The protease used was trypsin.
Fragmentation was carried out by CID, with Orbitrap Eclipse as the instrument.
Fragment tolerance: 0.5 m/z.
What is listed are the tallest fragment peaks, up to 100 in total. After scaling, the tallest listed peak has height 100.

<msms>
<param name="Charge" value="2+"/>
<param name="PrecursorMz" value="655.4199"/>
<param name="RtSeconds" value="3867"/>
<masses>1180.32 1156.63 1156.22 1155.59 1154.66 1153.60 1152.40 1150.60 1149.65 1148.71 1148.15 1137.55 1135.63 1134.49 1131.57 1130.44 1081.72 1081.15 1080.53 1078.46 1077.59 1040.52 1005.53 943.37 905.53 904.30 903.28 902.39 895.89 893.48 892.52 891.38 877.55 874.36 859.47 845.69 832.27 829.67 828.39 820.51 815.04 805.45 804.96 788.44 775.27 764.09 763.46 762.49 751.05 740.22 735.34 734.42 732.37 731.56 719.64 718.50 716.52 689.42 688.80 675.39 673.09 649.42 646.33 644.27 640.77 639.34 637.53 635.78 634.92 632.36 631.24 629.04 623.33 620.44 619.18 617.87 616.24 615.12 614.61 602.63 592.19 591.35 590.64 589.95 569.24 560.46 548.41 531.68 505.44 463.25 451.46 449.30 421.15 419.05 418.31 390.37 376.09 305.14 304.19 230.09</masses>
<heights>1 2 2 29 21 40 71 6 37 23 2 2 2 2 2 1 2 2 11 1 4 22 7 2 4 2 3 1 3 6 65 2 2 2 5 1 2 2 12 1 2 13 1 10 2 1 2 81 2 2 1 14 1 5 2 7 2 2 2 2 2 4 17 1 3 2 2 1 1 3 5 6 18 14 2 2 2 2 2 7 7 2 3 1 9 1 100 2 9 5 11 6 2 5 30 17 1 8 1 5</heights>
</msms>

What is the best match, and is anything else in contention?
[TMTpro]-ISSGLPK[TMTpro]
ID confidence: 98%

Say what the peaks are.
a1 390.37, b1 418.31, y1 451.46, b2 505.44, y2 548.41, parent-H2O++ 646.33, b4 649.42, y4 718.50, y4 isotope 719.64, b5 762.49, b5 isotope 763.46, y5-NH3 788.44, y5 805.45, b6 859.47, y6 892.52, y6 isotope 893.48

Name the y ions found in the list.
y1, y2, y4, y5 and y6.

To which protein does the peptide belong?
Aconitate hydratase, mitochondrial (Aco2, Q99KI0), residues 111 to 117.

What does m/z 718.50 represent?
m/z 718.50 is assigned as y4, that is, the last 4 residues (GLPK), charge 1+.